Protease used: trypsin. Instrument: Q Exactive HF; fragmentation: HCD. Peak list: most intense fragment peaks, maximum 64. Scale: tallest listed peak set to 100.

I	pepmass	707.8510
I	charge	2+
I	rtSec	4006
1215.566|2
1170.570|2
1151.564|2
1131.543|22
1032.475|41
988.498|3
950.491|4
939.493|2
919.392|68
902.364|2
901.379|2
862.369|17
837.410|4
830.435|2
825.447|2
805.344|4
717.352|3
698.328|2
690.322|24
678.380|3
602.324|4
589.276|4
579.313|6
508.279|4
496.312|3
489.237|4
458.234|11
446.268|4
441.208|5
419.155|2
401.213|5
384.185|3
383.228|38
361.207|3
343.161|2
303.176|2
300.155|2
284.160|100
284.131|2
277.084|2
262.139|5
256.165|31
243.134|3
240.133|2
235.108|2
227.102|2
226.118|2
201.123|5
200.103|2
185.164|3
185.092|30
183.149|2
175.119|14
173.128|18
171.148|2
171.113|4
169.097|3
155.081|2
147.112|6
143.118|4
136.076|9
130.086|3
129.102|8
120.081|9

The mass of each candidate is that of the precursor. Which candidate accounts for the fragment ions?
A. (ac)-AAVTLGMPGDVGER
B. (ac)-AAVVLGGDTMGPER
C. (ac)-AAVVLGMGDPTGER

Option B. Matches (b and y ions) = 4 for A, 14 for B and 9 for C.

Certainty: 0.99
Marked peaks: 175.119 (y1 +R), 401.213 (y3 +PE), 458.234 (y4 +G), 589.276 (y5 +M), 690.322 (y6 +T), 805.344 (y7 +D), 862.369 (y8 +G), 919.392 (y9 +G), 1032.475 (y10 +L), 1131.543 (y11 +V), 185.092 (b2 +(ac)-AA), 284.160 (b3 +V), 383.228 (b4 +V), 496.312 (b5 +L), 384.185 (y3-NH3), 441.208 (y4-NH3), 901.379 (y9-H2O), 902.364 (y9-NH3), 256.165 (a3), 143.118 (internal AV-CO), 155.081 (internal GP), 171.113 (internal AV), 227.102 (internal PE), 343.161 (internal LGGD)